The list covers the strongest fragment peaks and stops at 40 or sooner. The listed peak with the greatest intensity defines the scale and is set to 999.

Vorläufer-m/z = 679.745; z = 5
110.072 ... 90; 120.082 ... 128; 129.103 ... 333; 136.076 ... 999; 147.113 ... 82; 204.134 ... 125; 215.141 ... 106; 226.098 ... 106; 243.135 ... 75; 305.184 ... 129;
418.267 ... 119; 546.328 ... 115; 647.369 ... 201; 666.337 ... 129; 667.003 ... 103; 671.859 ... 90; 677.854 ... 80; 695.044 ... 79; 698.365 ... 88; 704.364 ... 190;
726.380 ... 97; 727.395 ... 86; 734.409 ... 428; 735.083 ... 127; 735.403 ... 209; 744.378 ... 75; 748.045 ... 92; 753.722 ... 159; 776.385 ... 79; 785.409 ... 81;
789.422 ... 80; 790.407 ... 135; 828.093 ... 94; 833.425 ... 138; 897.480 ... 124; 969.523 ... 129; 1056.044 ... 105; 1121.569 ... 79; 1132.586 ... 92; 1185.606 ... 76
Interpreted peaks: {"imm(Y)": 136.076, "y7": 734.409, "y1-H2O": 129.103, "b13-H2O^2+": 735.403, "y6": 647.369, "b21^3+": 833.425, "b20^3+": 790.407, "y3": 305.184, "b17^3+": 666.337, "b9": 969.523, "y2": 204.134, "y8": 897.480, "y4": 418.267, "y5": 546.328, "a2": 215.141, "b10": 1132.586, "b12-NH3^2+": 671.859, "imm(H)": 110.072, "y1": 147.113, "b7": 785.409, "b2": 243.135}
Putative peptide: IEGLKEDLAYLNKNHEELMQEYSTQLTGK (prob. 99%)
Backbone bonds with an ion: 14 of 28
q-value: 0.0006
From protein: Keratin, type I cytoskeletal 19-like (LOC110074850, A0ABM5GRU0)
Protein positions: 275-303
Protein's organism: Pogona vitticeps
Stretches of unproven order: I1-E2, G3-D7, L8-A9, L11-E17, L18-Q20

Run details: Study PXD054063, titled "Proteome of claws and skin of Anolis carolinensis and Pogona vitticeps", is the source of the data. The study covers Anolis carolinensis and Pogona vitticeps. The sample: material: back skin. Digestion: trypsin. Spectra from Orbitrap Exploris 480, fragmentation method HCD.